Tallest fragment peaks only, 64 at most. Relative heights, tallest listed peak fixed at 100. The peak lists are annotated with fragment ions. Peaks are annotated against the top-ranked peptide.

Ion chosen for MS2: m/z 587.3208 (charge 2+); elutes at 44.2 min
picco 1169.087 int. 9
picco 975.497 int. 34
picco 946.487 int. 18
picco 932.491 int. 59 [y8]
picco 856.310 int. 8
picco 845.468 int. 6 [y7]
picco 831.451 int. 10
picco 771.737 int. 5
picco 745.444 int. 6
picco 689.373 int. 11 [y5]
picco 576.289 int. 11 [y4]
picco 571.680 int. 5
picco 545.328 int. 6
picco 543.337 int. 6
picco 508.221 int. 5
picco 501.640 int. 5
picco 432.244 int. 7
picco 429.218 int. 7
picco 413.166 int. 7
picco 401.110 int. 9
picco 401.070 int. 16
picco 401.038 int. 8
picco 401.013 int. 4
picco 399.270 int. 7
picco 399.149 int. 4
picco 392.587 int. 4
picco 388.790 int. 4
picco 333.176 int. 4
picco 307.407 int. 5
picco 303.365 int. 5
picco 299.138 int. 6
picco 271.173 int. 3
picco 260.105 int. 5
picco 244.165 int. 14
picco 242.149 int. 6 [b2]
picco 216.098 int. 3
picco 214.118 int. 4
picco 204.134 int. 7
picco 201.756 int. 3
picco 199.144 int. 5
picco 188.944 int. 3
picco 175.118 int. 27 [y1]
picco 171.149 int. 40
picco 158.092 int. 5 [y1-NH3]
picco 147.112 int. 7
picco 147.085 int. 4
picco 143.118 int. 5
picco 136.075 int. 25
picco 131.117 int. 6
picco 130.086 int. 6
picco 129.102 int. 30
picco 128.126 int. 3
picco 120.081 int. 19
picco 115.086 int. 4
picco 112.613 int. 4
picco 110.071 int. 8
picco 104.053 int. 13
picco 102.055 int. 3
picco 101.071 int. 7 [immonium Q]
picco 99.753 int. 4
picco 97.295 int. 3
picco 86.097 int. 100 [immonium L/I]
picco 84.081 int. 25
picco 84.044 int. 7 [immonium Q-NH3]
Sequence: IQSGVISQWR, 0.98
Formula: C52H84N16O15
Mass error: -2.7 ppm
Share of listed intensity explained: 34%
Backbone bonds with an ion: 5 of 9
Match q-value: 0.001
Measured neutral mass: 1172.627 Da

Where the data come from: Sampled organism(s): Schistosoma mansoni. Conditions of this sample: material: esophageal fragment of adult worm; time: adult, 45 days after mouse infection. The digesting enzyme was trypsin. Instrument: Q Exactive HF.